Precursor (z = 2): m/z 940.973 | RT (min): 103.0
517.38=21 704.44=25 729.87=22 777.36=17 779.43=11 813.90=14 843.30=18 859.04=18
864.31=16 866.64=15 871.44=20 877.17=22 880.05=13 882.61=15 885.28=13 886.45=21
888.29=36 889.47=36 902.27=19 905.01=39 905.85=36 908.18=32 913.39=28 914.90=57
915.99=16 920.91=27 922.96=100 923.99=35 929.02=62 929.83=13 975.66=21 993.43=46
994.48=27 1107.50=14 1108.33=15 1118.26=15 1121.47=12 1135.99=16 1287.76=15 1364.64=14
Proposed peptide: NFLDGDLIESFLDLNR (90%)
PTMs: none
Elemental formula: C84H129N21O28
Calculated mass: 1879.9316 Da
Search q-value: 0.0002
Residues the ladder does not order: N1-I8, F11-L12, D13-R16
Fragment ions:
y4 517.38
y6 777.36
y7 864.31
b8-17 871.44
b8 888.29
y8 993.43
y8 iso1 994.48
b12 1364.64

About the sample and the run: The enzyme used for digestion was trypsin. The data were collected using CID fragmentation. Fragment m/z values are accurate only to about 0.5.